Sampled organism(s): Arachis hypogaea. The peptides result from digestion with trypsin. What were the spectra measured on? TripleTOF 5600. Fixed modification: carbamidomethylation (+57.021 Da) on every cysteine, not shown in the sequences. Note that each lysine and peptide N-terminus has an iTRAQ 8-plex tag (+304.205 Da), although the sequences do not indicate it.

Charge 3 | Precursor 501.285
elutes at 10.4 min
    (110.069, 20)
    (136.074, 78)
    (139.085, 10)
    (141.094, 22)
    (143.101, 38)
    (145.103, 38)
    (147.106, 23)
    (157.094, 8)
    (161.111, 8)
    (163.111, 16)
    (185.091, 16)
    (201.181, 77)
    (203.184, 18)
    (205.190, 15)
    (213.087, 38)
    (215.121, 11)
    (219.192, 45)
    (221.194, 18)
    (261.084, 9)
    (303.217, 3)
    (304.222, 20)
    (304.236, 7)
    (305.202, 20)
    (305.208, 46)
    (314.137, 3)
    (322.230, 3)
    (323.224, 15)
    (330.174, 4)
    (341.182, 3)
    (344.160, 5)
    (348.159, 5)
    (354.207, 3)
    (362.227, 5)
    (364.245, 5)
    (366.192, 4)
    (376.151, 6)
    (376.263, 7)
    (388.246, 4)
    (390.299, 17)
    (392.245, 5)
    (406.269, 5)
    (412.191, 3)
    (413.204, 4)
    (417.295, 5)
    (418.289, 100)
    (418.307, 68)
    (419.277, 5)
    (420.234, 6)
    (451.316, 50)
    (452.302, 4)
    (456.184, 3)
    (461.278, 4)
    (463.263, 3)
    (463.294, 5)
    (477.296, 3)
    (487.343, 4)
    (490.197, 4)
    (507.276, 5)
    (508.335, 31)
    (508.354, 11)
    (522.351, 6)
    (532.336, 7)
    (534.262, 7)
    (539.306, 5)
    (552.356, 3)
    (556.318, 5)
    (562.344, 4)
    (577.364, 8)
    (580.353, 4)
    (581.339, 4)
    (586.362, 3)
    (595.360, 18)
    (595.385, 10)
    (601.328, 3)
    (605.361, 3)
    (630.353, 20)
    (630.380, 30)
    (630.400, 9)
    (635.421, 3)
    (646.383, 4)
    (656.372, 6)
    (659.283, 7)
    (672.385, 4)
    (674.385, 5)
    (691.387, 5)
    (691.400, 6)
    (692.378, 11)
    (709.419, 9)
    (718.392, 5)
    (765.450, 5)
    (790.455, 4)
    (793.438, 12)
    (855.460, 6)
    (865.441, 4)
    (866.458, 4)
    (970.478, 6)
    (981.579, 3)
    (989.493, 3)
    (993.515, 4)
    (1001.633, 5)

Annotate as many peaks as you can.
| m/z | ion |
|---|---|
| 136.07 | Y immonium |
| 376.15 | internal-PDY |
| 390.30 | a1 |
| 418.29 | b1 |
| 451.32 | y1 |
| 508.34 | y2 |
| 534.26 | y7-NH3^2+ |
| 577.36 | y3-H2O |
| 595.36 | y3 |
| 630.38 | b3 |
| 691.40 | y4-H2O |
| 692.38 | y4-NH3 |
| 709.42 | y4 |
| 793.44 | b4 |
| 855.46 | y5-NH3 |
| 970.48 | y6-NH3 |

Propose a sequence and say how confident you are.
LPDYNSGK, probability 0.99

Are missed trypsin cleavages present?
It has none.

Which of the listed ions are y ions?
y1, y2, y3 and y4.

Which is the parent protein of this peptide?
Mitochondrial outer membrane protein porin (Ahy_B05g079689, A0A444ZAL2), residues 136 to 143 (shared; other genes: 1).

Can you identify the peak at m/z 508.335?
At m/z 508.335 the ion is y2, which denotes the last 2 residues (GK), charge 1+.